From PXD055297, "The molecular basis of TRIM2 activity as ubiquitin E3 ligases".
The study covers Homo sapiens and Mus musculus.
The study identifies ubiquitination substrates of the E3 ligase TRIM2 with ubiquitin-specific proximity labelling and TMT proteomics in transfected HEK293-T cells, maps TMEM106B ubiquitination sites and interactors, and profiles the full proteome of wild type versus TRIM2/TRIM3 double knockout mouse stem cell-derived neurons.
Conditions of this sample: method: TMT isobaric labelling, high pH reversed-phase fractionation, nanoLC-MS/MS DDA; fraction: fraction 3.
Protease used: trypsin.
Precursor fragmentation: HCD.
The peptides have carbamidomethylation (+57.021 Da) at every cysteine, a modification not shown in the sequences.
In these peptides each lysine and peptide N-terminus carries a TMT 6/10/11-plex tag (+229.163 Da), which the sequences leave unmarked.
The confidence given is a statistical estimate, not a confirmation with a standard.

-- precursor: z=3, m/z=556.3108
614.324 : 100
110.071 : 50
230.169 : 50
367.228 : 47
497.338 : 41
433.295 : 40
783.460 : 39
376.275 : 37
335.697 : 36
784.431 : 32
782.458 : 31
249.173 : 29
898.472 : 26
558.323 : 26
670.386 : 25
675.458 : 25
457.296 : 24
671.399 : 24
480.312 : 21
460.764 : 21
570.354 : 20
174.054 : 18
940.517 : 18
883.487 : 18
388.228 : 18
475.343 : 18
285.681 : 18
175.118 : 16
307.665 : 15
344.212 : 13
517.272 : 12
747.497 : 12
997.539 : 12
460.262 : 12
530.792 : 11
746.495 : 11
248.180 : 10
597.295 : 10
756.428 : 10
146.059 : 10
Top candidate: HLW[Trp->Kynurenin]VGNLPENVR (0.90)
PTMs: oxidation to kynurenine on W3; Share of listed intensity explained: 45%; Bonds covered: 9 of 11; Observed mass: 1665.911 Da
Assignments:
mz,ion
614.324,y5
110.071,imm(H)
230.169,intact tag
367.228,b1
335.697,b3 2+
898.472,y8
670.386,b3
480.312,b2
940.517,b6
388.228,y3
175.118,y1
307.665,y5 2+
517.272,y4
997.539,y9
597.295,y5-NH3